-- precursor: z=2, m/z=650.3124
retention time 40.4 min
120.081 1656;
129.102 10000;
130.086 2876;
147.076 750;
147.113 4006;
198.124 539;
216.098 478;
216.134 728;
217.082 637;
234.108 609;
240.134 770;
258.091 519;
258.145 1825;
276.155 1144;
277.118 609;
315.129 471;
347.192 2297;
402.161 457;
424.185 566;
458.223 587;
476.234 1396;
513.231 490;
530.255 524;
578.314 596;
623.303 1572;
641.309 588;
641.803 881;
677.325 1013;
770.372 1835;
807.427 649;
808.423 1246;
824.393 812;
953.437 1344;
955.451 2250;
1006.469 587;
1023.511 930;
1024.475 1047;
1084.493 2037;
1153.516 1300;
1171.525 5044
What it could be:
#1 KSEGQFFEAEK | confident, 99%
Monoisotopic mass: 1298.6143 Da
Bond coverage: 9 of 10
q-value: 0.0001
Source protein: Large ribosomal subunit protein uL6 N-terminal domain-containing protein (AXG93_4421s1160, A0A176WI35)
Residues: 170-180
Neutral mass: 1298.610 Da
Peak identities:
120.081 1656 imm(F);
129.102 10000 y(1)-H2O;
130.086 2876 y(1)-NH3;
147.076 750 unknown;
147.113 4006 y(1);
198.124 539 b(2)-H2O;
216.098 478 unknown;
216.134 728 b(2);
217.082 637 int. SE;
234.108 609 unknown;
240.134 770 unknown;
258.091 519 unknown;
258.145 1825 y(2)-H2O;
276.155 1144 y(2);
277.118 609 int. FE;
315.129 471 int. EGQ;
347.192 2297 y(3);
402.161 457 int. SEGQ;
424.185 566 int. FFE;
458.223 587 y(4)-H2O;
476.234 1396 y(4);
513.231 490 b(5)-NH3;
530.255 524 b(5);
578.314 596 unknown;
623.303 1572 y(5);
641.309 588 precursor-H2O²⁺;
641.803 881 precursor-NH3²⁺;
677.325 1013 b(6);
770.372 1835 y(6);
807.427 649 unknown;
808.423 1246 unknown;
824.393 812 b(7);
953.437 1344 b(8);
955.451 2250 y(8);
1006.469 587 b(9)-H2O;
1023.511 930 unknown;
1024.475 1047 b(9);
1084.493 2037 y(9);
1153.516 1300 b(10);
1171.525 5044 y(10)

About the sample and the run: Sample organism: Marchantia polymorpha. Cleavage enzyme: trypsin. Precursors were fragmented using HCD; instrument: Orbitrap Exploris 480.